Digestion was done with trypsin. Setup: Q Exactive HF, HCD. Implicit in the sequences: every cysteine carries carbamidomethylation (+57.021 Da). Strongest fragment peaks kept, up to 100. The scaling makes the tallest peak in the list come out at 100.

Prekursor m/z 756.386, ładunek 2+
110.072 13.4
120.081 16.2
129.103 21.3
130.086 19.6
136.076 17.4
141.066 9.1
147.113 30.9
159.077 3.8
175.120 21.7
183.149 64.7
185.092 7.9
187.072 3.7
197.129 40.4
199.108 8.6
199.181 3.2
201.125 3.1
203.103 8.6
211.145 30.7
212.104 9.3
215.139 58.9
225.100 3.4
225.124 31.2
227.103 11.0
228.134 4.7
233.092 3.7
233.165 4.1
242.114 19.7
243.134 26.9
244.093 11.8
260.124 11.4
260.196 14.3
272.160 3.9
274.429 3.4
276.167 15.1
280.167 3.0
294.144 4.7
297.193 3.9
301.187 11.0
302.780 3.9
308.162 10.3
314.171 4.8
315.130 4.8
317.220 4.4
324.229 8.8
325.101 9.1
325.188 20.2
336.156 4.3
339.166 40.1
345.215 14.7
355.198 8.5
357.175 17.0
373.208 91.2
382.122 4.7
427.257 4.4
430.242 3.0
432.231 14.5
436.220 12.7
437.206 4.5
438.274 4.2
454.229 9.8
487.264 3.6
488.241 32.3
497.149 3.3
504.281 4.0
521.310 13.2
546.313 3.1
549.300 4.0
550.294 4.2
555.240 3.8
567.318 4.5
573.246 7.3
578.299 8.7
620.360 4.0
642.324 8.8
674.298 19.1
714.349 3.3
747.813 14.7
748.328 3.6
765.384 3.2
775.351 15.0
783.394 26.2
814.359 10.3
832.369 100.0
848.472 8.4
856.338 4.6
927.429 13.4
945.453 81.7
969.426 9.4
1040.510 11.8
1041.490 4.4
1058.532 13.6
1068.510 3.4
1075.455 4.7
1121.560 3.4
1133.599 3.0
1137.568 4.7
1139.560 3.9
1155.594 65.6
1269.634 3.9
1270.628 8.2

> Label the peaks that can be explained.
147.113 [y1 +K], 373.208 [y3 +PE], 674.298 [y6 +GED], 775.351 [y7 +T], 832.369 [y8 +G], 945.453 [y9 +L], 1058.532 [y10 +I], 1155.594 [y11 +P], 578.299 [y11++], 1269.634 [y12 +N], 243.134 [b2 +EL], 357.175 [b3 +N], 454.229 [b4 +P], 567.318 [b5 +I], 1139.560 [b11], 129.103 [y1-H2O], 130.086 [y1-NH3], 355.198 [y3-H2O], 814.359 [y8-H2O], 225.124 [b2-H2O], 339.166 [b3-H2O], 436.220 [b4-H2O], 437.206 [b4-NH3], 549.300 [b5-H2O], 215.139 [a2], 141.066 [int GT-H2O], 159.077 [int GT], 183.149 [int PI-CO], 187.072 [int GE], 199.108 [int PE-CO], 211.145 [int PI], 212.104 [int NP], 227.103 [int PE], 228.134 [int LN], 272.160 [int LGT], 324.229 [int PIL], 325.188 [int LNP], 438.274 [int LNPI]

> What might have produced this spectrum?
ELNPILGTGEDPEK (prob. 99%)

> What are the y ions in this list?
y1, y3, y6, y7, y8, y9, y10, y11 and y12.